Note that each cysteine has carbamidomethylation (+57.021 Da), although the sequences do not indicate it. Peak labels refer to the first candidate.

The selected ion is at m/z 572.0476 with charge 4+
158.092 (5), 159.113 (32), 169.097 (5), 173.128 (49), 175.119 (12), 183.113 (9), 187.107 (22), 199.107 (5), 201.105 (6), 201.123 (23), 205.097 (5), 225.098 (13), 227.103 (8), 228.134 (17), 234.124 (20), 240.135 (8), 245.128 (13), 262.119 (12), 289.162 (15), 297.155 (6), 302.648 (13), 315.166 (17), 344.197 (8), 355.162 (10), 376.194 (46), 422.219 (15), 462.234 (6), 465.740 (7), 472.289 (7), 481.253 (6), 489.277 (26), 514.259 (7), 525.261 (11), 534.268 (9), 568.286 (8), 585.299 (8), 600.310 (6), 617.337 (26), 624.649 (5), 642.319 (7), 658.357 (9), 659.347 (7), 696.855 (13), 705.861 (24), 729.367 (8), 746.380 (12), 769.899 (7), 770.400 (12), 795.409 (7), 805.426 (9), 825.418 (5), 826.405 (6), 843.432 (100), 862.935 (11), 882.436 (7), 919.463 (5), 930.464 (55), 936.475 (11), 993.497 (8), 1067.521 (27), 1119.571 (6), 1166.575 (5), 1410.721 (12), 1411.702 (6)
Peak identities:
  175.12 y1 +R
  289.16 y3 +GG
  376.19 y4 +S
  489.28 y5 +I
  617.34 y6 +Q
  746.38 y7 +E
  843.43 y8 +P
  422.22 y8++
  930.46 y9 +S
  465.74 y9++
  1067.52 y10 +H
  534.27 y10++
  1410.72 y13 +PFV
  705.86 y13++
  769.90 y14++ +K
  862.94 y16++ +GE
  936.48 y17++ +F
  624.65 y17+++
  993.50 y18++ +N
  729.37 y20+++ +SL
  187.11 b2 +VS
  1119.57 b10
  770.40 b14++
  158.09 y1-NH3
  825.42 y8-H2O
  826.41 y8-NH3
  525.26 y10-H2O++
  696.86 y13-H2O++
  169.10 b2-H2O
  600.31 b6-H2O
  159.11 a2
  173.13 int SL-CO
  183.11 int SL-H2O
  199.11 int PE-CO
  201.12 int SL
  205.10 int FG
  225.10 int HS
  227.10 int PE
  228.13 int LN
  234.12 int NF-CO
  245.13 int PF
  262.12 int NF
  297.16 int SLN-H2O
  315.17 int SLN
  344.20 int PFV
  355.16 int PEQ
  462.23 int SLNF
  472.29 int KPFV
  481.25 int PFVH
  568.29 int PFVHS
Best candidate: VSLNFGEKPFVHSPEQISGGR, very high, 99%
PTMs: none
Formula: C102H157N29O31
Calculated monoisotopic mass: 2284.1600 Da
Backbone bonds with an ion: 17 of 20
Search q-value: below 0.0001
Residues the ladder does not order: G6-E7, P9-F10

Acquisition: The sample originates from Echinococcus multilocularis. The sample: material: metacestode vesicle tissue; method: nanoLC C18, Q Exactive, data-dependent label-free. Protein digestion was performed with trypsin. Fragmentation was done with HCD.